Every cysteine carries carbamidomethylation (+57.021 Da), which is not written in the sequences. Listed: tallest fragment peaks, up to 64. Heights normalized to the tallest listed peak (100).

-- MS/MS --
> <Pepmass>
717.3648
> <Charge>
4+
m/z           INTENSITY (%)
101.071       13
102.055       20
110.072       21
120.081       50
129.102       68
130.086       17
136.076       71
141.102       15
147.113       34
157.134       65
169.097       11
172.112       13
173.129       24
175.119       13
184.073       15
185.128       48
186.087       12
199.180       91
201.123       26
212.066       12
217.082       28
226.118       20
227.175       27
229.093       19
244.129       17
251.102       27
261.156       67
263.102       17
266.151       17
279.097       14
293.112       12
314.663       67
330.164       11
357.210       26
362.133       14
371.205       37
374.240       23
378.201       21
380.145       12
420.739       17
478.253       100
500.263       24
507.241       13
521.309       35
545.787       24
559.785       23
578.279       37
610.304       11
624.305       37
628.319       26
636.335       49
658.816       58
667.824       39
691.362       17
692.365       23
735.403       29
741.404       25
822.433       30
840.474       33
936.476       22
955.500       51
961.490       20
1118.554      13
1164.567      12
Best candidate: IAPPAPHQIVDYESLANNNSVDFLNK
Match probability: 90%
PTMs: none; Calculated monoisotopic mass: 2865.4297 Da; Precursor mass error: +0.1 ppm; Intensity explained: 44%; Backbone bonds with an ion: 10 of 25; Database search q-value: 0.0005; Stretches of unproven order: I1-A2, P3-A16
Ions assigned: 101.07 Q immonium | 102.06 E immonium | 110.07 H immonium | 120.08 F immonium | 129.10 y1-H2O | 130.09 y1-NH3 | 136.08 Y immonium | 147.11 y1 | 157.13 a2 | 185.13 b2 | 244.13 y2-NH3 | 261.16 y2 | 266.15 internal APP | 330.16 internal ESL | 357.21 y3-NH3 | 362.13 internal YES-H2O | 374.24 y3 | 380.15 internal YES | 500.26 internal PPAPH | 521.31 y4 | 628.32 internal PPAPHQ | 636.34 y5 | 735.40 y6 | 822.43 y7 | 936.48 y8 | 1164.57 y10

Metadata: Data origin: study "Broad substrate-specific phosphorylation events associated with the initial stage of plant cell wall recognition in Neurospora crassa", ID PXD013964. Source organism: Neurospora crassa. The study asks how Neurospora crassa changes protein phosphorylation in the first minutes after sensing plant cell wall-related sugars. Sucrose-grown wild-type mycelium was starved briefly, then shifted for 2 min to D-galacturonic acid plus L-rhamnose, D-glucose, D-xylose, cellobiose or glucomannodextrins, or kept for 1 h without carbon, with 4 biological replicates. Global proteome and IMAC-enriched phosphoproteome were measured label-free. Recorded for this sample: strain: FGSC 2489; genotype: wild type; medium: Vogel's salts, pre-grown on 2% sucrose; treatment: glucomannodextrins; dose: 2 mM; time: 2 minute. The peptides come from proteins digested with trypsin. What were the spectra measured on? Q Exactive.